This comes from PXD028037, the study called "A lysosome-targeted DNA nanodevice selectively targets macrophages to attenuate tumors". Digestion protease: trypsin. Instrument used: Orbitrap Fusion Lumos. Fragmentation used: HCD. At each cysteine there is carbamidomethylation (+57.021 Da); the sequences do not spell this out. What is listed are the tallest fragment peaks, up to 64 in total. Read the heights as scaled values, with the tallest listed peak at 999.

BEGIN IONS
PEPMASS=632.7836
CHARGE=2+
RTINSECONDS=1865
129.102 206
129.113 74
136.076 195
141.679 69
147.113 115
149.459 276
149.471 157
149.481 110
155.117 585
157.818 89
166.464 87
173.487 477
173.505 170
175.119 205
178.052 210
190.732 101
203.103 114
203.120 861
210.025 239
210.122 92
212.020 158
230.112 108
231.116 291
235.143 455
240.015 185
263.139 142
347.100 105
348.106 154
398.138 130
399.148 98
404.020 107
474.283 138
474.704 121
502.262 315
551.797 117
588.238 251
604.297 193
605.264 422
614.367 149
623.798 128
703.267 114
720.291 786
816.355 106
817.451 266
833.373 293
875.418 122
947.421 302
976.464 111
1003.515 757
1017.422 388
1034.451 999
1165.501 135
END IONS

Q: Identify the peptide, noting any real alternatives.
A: VMSNLDSNRDN, firm

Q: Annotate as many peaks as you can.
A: 129.113 [Imm-R]; 203.120 [a2]; 231.116 [b2]; 588.238 [y5-NH3]; 605.264 [y5]; 703.267 [y6-NH3]; 720.291 [y6]; 816.355 [y7-NH3]; 833.373 [y7]; 947.421 [y8]; 1017.422 [y9-NH3]; 1034.451 [y9]; 1165.501 [y10]

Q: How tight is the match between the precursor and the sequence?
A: Calculated m/z 632.7830 implies an error of +1.0 ppm.

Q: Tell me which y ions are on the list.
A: y5, y6, y7, y8, y9 and y10.

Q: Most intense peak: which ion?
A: m/z 1034.451 = y9; the last 9 residues (SNLDSNRDN), charge 1+.

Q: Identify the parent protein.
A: Protein S100-A4 (S100a4, P07091), residues 58 to 68.